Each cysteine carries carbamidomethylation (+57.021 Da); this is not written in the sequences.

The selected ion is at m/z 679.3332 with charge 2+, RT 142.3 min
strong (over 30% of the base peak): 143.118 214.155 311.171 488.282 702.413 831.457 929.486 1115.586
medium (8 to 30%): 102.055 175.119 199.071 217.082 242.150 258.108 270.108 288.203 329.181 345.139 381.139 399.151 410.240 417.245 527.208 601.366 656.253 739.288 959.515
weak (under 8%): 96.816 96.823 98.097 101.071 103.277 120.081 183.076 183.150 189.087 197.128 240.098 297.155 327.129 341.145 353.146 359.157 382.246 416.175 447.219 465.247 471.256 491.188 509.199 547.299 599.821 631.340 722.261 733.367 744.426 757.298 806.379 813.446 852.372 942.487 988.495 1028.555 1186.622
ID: [Gln->pyro-Glu]-QASEQETLAELR (prob. 0.99)
PTMs: cyclisation to pyroglutamate on the N-terminus; Elemental formula: C56H92N16O23; Calculated mass: 1356.6521 Da; Intensity explained: 43%; Bonds covered: 10 of 11; Neutral mass: 1356.652 Da
Fragment annotation:
immonium Q 101.071
immonium E 102.055
y1 175.119
b2 183.076
b3 270.108
y2 288.203
int. SEQ-H2O 327.129
int. QET-H2O 341.145
int. SEQ 345.139
int. QET 359.157
b4-H2O 381.139
b4 399.151
int. ASEQ 416.175
y3 417.245
y4-NH3 471.256
y4 488.282
b5-H2O 509.199
b5 527.208
y5 601.366
b6 656.253
y6 702.413
b7-H2O 739.288
b7 757.298
y7-H2O 813.446
y7 831.457
b8-H2O 852.372
y8-NH3 942.487
y8 959.515

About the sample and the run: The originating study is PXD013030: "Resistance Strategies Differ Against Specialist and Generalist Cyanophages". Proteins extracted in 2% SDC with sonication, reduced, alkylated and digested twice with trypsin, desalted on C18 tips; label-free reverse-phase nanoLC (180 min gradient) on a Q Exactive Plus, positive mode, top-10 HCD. Sample details: organism: Synechococcus; treatment: uninfected. Enzyme: trypsin. Fragmentation method: HCD.